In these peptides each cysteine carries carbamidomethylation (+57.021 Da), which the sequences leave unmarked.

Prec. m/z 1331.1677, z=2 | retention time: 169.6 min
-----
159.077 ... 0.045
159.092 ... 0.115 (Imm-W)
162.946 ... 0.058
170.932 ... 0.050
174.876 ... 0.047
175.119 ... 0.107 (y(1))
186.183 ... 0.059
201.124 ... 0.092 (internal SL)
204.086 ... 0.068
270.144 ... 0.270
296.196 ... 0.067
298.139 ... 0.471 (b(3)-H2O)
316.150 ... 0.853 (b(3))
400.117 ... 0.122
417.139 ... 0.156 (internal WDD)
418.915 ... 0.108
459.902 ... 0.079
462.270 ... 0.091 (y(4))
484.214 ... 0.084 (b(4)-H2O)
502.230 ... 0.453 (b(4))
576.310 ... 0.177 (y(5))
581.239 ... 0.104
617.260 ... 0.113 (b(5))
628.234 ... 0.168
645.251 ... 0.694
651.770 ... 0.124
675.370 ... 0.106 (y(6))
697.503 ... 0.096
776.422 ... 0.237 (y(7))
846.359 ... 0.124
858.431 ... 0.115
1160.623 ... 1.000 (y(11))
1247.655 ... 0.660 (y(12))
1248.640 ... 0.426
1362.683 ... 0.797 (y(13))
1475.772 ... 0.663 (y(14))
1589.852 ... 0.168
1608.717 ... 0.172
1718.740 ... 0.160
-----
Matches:
- (+42.01)-SSVWDDLDLLLDSPSSLTVNSTVR (high, 99%)
Modifications: acetylation on the N-terminus
Theoretical neutral mass: 2660.3181 Da
Error: +1.0 ppm
Bond coverage: 12 of 23
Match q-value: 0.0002

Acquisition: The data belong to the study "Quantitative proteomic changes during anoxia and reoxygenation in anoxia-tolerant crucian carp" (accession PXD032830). The study asks how the proteome of the anoxia-tolerant crucian carp responds to anoxia and reoxygenation. Brain, heart and liver from fish kept in normoxia, five days of anoxia, or five days of anoxia plus one day of reoxygenation (six fish per group) were analysed by label-free proteomics. The sample: organism: Carassius carassius. The digest was prepared with trypsin. The data come from Q Exactive.